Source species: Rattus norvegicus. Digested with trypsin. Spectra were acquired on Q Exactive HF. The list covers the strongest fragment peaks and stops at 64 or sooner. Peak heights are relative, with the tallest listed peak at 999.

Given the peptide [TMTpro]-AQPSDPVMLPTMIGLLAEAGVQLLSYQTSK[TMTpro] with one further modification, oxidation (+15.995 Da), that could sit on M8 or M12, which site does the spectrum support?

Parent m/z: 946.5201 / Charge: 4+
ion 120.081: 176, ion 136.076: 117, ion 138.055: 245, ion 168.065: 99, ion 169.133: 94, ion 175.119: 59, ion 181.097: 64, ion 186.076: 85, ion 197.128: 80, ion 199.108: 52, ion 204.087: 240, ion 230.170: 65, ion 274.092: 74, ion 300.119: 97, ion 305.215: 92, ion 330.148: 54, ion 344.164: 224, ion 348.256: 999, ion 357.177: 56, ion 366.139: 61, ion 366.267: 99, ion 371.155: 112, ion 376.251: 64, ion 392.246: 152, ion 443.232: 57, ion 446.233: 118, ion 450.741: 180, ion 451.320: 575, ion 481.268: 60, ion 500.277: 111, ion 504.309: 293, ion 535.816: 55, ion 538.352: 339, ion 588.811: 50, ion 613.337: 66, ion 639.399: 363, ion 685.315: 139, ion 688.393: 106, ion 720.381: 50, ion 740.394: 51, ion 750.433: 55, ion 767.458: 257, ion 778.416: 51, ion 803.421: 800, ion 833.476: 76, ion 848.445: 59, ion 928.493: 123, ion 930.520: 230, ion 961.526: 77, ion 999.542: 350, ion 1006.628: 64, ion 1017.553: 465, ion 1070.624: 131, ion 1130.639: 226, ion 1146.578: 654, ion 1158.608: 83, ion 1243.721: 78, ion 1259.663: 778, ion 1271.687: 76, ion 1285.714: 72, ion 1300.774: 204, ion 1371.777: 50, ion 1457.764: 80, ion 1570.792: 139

b8 at 1146.578, b9 at 1259.663 and b11 at 1457.764 can be matched with the modification on M8, but not with it on M12. M8 is the modified position, so the peptide reads [TMTpro]-AQPSDPVM[Oxidation]LPTMIGLLAEAGVQLLSYQTSK[TMTpro].

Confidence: secure, 99%
Assigned peaks:
- 451.320: y1
- 538.352: y2
- 639.399: y3
- 767.458: y4
- 930.520: y5
- 1017.553: y6
- 1130.639: y7
- 1243.721: y8
- 1371.777: y9
- 376.251: b1
- 504.309: b2
- 688.393: b4
- 803.421: b5
- 999.542: b7
- 1146.578: b8
- 1259.663: b9
- 1457.764: b11
- 750.433: y4-NH3
- 500.277: y6-H2O++
- 1570.792: b12-H2O
- 348.256: a1
- 169.133: internal-PV-CO
- 181.097: internal-PT-H2O
- 197.128: internal-PV
- 199.108: internal-PT
- 300.119: internal-PSD
- 330.148: internal-PTM
- 344.164: internal-PVM[Oxidation]
- 357.177: internal-EAGV
- 443.232: internal-LPTM
- 613.337: internal-PTMIGL
- 136.076: immonium Y
- 305.215: tag ion